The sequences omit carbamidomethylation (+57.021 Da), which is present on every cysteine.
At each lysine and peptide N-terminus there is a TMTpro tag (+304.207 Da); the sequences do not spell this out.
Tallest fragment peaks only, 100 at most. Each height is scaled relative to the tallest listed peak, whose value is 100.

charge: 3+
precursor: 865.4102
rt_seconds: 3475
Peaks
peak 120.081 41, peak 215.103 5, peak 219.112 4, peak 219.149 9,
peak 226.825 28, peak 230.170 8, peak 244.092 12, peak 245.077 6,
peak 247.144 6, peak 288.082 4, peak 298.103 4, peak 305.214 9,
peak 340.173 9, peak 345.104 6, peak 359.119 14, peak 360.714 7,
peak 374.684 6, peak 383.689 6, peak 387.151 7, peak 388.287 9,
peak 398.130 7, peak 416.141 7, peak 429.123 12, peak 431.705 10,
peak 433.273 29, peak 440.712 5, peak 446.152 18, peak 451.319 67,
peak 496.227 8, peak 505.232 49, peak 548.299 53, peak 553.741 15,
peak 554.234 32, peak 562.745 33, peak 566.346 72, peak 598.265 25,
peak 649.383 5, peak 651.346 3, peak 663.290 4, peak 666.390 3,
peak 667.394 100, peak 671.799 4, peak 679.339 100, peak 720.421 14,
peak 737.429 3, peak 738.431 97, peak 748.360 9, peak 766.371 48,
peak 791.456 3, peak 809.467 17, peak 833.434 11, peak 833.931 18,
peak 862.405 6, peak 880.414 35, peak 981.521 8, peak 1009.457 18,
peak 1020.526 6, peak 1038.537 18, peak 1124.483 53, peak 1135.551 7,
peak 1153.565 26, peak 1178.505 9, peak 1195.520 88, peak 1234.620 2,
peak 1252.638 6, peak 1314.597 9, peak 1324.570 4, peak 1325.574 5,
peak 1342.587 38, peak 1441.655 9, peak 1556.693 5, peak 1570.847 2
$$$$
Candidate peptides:
1. QDMSNEDAFVDGDGAATDK - near certain, 99%
Precursor mass error: -0.4 ppm
Matched intensity: 78%
Bond coverage: 17 of 18
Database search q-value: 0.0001
Source protein: Porin (Bd0425, Q6MQN6)
Position in protein: 317-335
Protein's organism: Bdellovibrio bacteriovorus
Measured neutral mass: 2593.209 Da
Matched peaks: b3 679.339; y3 667.394; y4 738.431; b8 1195.520; y2 566.346; y1 451.319; b2 548.299; b7 1124.483; b4 766.371; imm. F 120.081; b9 1342.587; b5 880.414; b1 433.273; y9 1153.565; internal SNED 446.152; y8 1038.537; b6 1009.457; y5 809.467; internal NED 359.119; y4-18 720.421; internal NE 244.092; b4-18 748.360; b10 1441.655; a9 1314.597; b8-17 1178.505; tag ion 305.214; internal FV-28 219.149; y7 981.521; internal VDGD 387.151; y4-18^2+ 360.714; y9-18 1135.551; y10 1252.638; y8-18 1020.526; internal DGDG 345.104; internal FV 247.144; internal ED 245.077; b5-18 862.405; b11 1556.693; internal VD 215.103; y3-18 649.383; b9-17 1325.574; internal DGD 288.082; b9-18 1324.570; internal AF 219.112; a3 651.346; y5-18 791.456; y10-18 1234.620

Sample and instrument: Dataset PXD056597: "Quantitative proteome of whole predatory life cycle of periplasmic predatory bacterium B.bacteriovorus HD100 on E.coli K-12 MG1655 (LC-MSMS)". Origin (species): Bdellovibrio bacteriovorus HD100. Conditions of this sample: strain: HD100 and K-12 MG1655; material: cell pellet; genotype: wild type; medium: Ca/HEPES buffer. Enzyme used for proteolysis: trypsin. Measurements were performed with Orbitrap Fusion Lumos as the instrument.